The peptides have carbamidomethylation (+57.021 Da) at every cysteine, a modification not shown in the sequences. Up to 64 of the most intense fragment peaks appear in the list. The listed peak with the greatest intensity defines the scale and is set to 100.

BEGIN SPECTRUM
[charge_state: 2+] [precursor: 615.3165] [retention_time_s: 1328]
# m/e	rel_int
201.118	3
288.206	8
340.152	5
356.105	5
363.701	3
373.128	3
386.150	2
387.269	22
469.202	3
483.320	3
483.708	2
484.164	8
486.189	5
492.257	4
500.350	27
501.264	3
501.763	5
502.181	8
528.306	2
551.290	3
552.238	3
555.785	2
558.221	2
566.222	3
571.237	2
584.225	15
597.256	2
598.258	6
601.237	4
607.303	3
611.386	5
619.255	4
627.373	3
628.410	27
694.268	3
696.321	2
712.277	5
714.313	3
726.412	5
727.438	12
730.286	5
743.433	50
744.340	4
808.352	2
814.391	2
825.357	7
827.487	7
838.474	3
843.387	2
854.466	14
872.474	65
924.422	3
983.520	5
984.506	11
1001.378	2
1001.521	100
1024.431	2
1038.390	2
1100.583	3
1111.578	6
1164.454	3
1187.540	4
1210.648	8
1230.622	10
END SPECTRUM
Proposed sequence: EVEEDQIVIR, very strong, 99%
Modifications: none; Theoretical neutral mass: 1228.6299 Da; Mass error: -9.3 ppm; Matched intensity: 71%; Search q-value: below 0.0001; Source protein: DUF8035 domain-containing protein (PDIGIT_LOCUS14314, A0A9W4UQI3); Location: 85-94; Protein's organism: Periconia digitata; Observed mass: 1228.618 Da
Annotation: 1001.52 (y8) | 872.47 (y7) | 743.43 (y6) | 500.35 (y4) | 628.41 (y5) | 387.27 (y3) | 584.23 (b5-H2O) | 854.47 (y7-H2O) | 984.51 (y8-NH3) | 288.21 (y2) | 825.36 (b7-H2O) | 726.41 (y6-NH3) | 611.39 (y5-NH3) | 712.28 (b6-H2O) | 983.52 (y8-H2O) | 340.15 (b3-H2O) | 730.29 (b6) | 492.26 (y8-H2O^2) | 1100.58 (y9) | 483.32 (y4-NH3) | 501.26 (y8^2) | 924.42 (b8-H2O) | 469.20 (b4-H2O) | 843.39 (b7)

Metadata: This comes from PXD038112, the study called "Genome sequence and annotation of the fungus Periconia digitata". The sample was obtained from Periconia digitata. Experimental condition: strain: Y3 (CNCM I-4278); material: mycelium. Protease used: trypsin. MS/MS acquired on timsTOF Pro.